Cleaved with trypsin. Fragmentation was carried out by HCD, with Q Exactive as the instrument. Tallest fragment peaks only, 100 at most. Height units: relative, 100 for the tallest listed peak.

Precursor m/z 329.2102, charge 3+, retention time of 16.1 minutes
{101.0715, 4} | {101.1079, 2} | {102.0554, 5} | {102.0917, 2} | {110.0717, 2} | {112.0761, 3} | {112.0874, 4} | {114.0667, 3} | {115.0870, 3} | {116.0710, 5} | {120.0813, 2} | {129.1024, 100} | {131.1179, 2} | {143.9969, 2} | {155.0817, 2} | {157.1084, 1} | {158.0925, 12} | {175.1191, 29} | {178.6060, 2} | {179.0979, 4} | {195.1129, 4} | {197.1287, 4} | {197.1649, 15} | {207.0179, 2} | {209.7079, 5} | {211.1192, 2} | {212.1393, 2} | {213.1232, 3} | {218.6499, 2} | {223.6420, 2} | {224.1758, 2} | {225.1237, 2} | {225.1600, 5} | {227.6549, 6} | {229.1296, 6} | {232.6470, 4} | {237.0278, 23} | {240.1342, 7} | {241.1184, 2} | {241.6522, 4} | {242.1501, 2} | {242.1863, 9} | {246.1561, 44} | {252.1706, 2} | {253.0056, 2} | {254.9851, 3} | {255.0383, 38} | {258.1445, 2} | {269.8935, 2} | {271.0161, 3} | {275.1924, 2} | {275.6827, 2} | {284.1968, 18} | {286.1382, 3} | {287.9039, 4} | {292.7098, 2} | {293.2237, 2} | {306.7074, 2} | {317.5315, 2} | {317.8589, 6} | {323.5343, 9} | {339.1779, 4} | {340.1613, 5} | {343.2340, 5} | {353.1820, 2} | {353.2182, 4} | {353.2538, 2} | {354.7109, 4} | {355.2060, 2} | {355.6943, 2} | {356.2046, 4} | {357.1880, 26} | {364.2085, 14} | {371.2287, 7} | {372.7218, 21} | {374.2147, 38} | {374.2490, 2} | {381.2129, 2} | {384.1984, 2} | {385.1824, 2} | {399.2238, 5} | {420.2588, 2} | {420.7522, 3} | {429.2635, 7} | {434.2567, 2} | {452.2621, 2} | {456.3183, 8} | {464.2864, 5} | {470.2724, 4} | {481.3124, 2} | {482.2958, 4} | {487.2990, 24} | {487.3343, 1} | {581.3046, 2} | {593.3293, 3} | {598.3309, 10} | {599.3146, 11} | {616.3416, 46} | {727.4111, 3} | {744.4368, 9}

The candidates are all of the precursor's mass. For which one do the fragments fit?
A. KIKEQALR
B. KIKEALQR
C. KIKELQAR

C: KIKELQAR. Per candidate, the matched b and y ions number 7 for A, 7 for B and 10 for C.

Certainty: 99%
Peak assignments:
| m/z | ion |
|---|---|
| 616.3416 | y5 |
| 246.1561 | y2 |
| 374.2147 | y3 |
| 175.1191 | y1 |
| 357.1880 | y3-NH3 |
| 487.2990 | y4 |
| 372.7218 | y6++ |
| 364.2085 | y6-NH3++ |
| 158.0925 | y1-NH3 |
| 599.3146 | y5-NH3 |
| 598.3309 | y5-H2O |
| 323.5343 | precursor-NH3+++ |
| 242.1863 | b2 |
| 744.4368 | y6 |
| 371.2287 | int(IKE) |
| 240.1342 | int(KE-H2O) |
| 429.2635 | y7++ |
| 229.1296 | y2-NH3 |
| 102.0554 | immonium E |
| 225.1600 | b2-NH3 |
| 101.0715 | immonium Q |
| 356.2046 | y3-H2O |
| 470.2724 | y4-NH3 |
| 353.2182 | int(IKE-H2O) |
| 482.2958 | b4-NH3 |
| 241.6522 | b4-NH3++ |
| 179.0979 | y3-NH3++ |
| 112.0874 | immonium R-NH3 |
| 420.7522 | y7-NH3++ |
| 727.4111 | y6-NH3 |
| 481.3124 | b4-H2O |
| 224.1758 | b2-H2O |
| 258.1445 | int(KE) |
| 420.2588 | y7-H2O++ |
| 242.1501 | int(LQ) |
| 306.7074 | b5++ |
| 101.1079 | a1 |
| 353.2538 | b3-NH3 |
| 157.1084 | y1-H2O |